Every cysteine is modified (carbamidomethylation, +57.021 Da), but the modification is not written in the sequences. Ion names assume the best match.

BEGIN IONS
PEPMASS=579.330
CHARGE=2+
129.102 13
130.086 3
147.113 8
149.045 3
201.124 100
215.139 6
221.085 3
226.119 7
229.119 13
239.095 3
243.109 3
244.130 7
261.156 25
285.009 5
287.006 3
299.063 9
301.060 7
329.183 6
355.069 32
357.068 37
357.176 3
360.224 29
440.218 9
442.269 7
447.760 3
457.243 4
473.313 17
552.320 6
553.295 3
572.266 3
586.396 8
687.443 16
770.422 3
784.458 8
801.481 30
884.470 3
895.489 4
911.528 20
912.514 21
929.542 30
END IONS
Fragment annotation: 147.113 [y1 +K]; 261.156 [y2 +N]; 360.224 [y3 +V]; 473.313 [y4 +I]; 586.396 [y5 +L]; 687.443 [y6 +T]; 801.481 [y7 +N]; 929.542 [y8 +Q]; 229.119 [b2 +DI]; 357.176 [b3 +Q]; 572.266 [b5 +NT]; 129.102 [y1-H2O]; 130.086 [y1-NH3]; 244.130 [y2-NH3]; 784.458 [y7-NH3]; 911.528 [y8-H2O]; 912.514 [y8-NH3]; 201.124 [a2]; 329.183 [a3]; 215.139 [internal TL]; 243.109 [internal QN]; 442.269 [internal NTLI]; 457.243 [internal IQNT]
Top hit: DIQNTLIVNK - confident
Modifications: none
Chemical formula: C50H88N14O17
Calculated monoisotopic mass: 1156.6452 Da
Explained intensity: 73%
Cleavages seen: 8 of 9
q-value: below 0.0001
Observed mass: 1156.645 Da

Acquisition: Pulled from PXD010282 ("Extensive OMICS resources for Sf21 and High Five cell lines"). The study covers Spodoptera frugiperda and Trichoplusia ni. Experimental condition: strain: High Five; material: cells; extract: tryptic peptides, high pH reversed-phase prefractionated; method: MaxQuant Andromeda peak list, HCD FTMS. For digestion, trypsin was used. Note that fragments of known charge are reported as if singly charged.